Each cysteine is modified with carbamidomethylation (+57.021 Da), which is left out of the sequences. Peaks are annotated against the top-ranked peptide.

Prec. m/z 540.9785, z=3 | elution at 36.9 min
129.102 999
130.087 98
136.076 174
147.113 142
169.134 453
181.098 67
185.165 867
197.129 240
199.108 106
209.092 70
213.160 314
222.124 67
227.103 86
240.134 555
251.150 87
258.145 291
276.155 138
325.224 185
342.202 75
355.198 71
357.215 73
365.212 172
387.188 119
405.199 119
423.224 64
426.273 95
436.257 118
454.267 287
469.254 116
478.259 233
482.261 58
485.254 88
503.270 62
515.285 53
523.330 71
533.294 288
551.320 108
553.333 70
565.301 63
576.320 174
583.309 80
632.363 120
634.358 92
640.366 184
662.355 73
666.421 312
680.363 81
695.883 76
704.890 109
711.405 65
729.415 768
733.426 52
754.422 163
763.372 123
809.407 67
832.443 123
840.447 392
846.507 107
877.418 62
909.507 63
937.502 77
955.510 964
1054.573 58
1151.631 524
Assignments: 147.113 -> y1 +K, 276.155 -> y2 +E, 405.199 -> y3 +E, 533.294 -> y4 +K, 632.363 -> y5 +V, 729.415 -> y6 +P, 365.212 -> y6^2+, 955.510 -> y8 +PT(+27.99), 478.259 -> y8^2+, 1054.573 -> y9 +V, 1151.631 -> y10 +P, 576.320 -> y10^2+, 640.366 -> y11^2+ +K, 704.890 -> y12^2+ +E, 754.422 -> y13^2+ +V, 213.160 -> b2 +IV, 342.202 -> b3 +E, 666.421 -> b6 +KPV, 129.102 -> y1-18, 130.087 -> y1-17, 258.145 -> y2-18, 387.188 -> y3-18, 515.285 -> y4-18, 711.405 -> y6-18, 840.447 -> y7-18, 937.502 -> y8-18, 469.254 -> y8-18^2+, 695.883 -> y12-18^2+, 185.165 -> a2, 169.134 -> internal PV-28, 197.129 -> internal PV, 199.108 -> internal PT(+27.99)-28, 209.092 -> internal PT(+27.99)-18, 227.103 -> internal PT(+27.99), 325.224 -> internal KPV, 355.198 -> internal EKP, 357.215 -> internal VEK, 423.224 -> internal PVPT(+27.99), 454.267 -> internal VEKP, 551.320 -> internal PT(+27.99)PVK, 583.309 -> internal PVKEE, 680.363 -> internal PT(+27.99)PVKE
Best candidate: IVEKPVPT(+27.99)PVKEEK
Estimated probability: 90%
Formula: C74H125N17O23; Calculated mass: 1619.9134 Da; Precursor mass error: +0.2 ppm; Bond coverage: 12 of 13; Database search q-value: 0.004; From protein: Major outer membrane protein OmpA (PBR_1963, D8DWD3); Protein positions: 251-264; Protein's organism: Segatella baroniae

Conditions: The material is from Segatella baroniae B14. Sample details: strain: B14; material: cells; medium: M2-B. The protease used was trypsin. For these measurements the instrument was Q Exactive HF and fragmentation was done by HCD.